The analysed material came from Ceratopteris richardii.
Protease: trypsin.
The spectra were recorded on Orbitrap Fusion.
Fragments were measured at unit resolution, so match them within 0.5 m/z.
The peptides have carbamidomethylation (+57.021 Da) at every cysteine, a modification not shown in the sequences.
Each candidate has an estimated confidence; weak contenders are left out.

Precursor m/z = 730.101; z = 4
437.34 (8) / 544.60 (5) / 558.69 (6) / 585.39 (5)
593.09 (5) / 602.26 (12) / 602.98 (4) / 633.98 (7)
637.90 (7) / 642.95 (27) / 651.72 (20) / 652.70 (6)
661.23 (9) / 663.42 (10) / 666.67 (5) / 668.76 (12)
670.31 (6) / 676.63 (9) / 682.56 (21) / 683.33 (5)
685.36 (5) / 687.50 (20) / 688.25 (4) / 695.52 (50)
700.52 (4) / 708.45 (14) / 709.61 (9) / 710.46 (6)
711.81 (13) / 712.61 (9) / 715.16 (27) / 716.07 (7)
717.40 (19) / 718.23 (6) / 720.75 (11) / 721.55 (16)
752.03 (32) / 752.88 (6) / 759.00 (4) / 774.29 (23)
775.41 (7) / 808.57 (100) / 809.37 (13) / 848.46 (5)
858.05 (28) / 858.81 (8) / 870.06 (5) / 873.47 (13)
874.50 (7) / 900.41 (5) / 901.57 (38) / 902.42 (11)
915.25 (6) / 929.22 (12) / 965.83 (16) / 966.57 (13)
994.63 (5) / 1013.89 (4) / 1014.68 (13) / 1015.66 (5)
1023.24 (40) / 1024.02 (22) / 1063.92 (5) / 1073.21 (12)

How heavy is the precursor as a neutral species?
Mass (neutral) 2916.375 Da, computed as (m/z − 1.00728) × 4.

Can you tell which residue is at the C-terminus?
It is arginine (R).

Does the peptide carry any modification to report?
Yes. On the peptide: oxidation on M23.

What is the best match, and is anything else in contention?
GHSYSEIVNESVIEAVDSLNPFM(ox)HAR
Confidence: 99%
Alternative assignments: none close

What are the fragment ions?
808.57 -> y14++ or b15++, 1023.24 -> y18++, 901.57 -> y16++, 752.03 -> y13++, 858.05 -> y15++ or b16++, 774.29 -> y6 or b7, 682.56 -> y18+++, 687.50 -> y12++, 651.72 -> b12++ or y11++, 965.83 -> y17++, 708.45 -> b13++, 873.47 -> b8, 602.26 -> b11++ or y10++, 661.23 -> b6, 437.34 -> b8++, 874.50 -> b8 isotope

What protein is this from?
Ketol-acid reductoisomerase, chloroplastic (KP509_25G011700, A0A8T2RQ10), residues 485 to 510.